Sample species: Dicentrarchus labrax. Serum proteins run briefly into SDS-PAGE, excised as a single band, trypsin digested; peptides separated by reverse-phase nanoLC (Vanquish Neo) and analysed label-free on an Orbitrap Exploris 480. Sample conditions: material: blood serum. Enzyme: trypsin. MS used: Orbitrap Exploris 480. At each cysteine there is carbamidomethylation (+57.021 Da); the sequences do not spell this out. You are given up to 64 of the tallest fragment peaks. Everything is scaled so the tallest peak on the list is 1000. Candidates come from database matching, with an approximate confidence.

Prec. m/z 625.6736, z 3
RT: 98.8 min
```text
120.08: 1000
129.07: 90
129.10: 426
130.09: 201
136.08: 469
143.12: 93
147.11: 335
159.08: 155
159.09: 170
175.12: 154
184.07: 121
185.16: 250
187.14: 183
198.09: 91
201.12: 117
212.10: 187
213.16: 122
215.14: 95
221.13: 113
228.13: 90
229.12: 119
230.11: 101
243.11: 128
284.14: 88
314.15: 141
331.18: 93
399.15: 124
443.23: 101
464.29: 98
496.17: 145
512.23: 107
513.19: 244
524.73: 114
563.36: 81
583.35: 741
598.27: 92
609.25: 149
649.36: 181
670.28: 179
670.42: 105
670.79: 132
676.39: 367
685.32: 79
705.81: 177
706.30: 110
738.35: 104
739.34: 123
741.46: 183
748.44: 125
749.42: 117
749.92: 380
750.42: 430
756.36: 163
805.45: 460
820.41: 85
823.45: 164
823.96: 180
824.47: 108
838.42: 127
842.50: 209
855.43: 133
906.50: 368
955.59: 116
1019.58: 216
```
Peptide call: AGTFFWPWVIPLERR [probable]
Modified residues: none
Formula: C93H131N23O19
Theoretical neutral mass: 1873.9992 Da
Backbone bonds with an ion: 6 of 14
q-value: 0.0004
Measured neutral mass: 1873.999 Da
Order not fixed by the main ion series: A1-G2, P7-R14
Fragment matches: 120.08 [imm. F] | 129.07 [b2] | 159.09 [imm. W] | 175.12 [y1] | 212.10 [b3-H2O] | 230.11 [b3] | 583.35 [y9++] | 676.39 [y10++] | 749.92 [y11++] | 750.42 [y11++ isotope] | 823.45 [y12++] | 823.96 [y12++ isotope]
Probable second peptide in the scan: GGTNINQAVLTGVEM[Oxidation]LLK, charge 3, m/z 625.34; its peaks: 147.11 [y1] | 443.23 [b5] | 649.36 [y5] | 805.45 [y7] | 855.43 [b9] | 906.50 [y8] | 1019.58 [y9]